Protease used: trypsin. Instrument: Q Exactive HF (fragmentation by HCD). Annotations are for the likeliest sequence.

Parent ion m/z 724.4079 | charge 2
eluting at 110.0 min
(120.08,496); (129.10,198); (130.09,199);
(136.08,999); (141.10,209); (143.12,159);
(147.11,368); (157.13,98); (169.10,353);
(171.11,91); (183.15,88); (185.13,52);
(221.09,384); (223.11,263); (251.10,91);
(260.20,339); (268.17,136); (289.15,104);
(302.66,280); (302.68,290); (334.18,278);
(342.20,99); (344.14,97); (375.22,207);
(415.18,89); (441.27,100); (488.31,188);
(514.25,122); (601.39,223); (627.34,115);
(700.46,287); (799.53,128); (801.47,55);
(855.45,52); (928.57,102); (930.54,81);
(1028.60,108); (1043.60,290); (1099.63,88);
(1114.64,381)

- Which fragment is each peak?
  147.11  y1 +K
260.20  y2 +I
375.22  y3 +D
488.31  y4 +L
601.39  y5 +L
700.46  y6 +V
799.53  y7 +V
928.57  y8 +E
1043.60  y9 +D
1114.64  y10 +A
221.09  b2 +YG
334.18  b3 +I
129.10  y1-H2O
130.09  y1-NH3
143.12  int(GI-CO)
157.13  int(IA-CO)
171.11  int(GI)
185.13  int(IA)
342.20  int(LLD)
344.14  int(DEV)
415.18  int(ADEV)
441.27  int(EVVL)
136.08  immonium Y

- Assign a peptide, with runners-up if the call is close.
  1. YGIADEVVLLDIK (prob. 99%)

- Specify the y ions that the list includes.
  y1, y2, y3, y4, y5, y6, y7, y8, y9 and y10.

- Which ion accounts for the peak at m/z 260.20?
  That peak, m/z 260.20, is y2: the last 2 residues (IK), charge 1+.

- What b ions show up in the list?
  b2 and b3.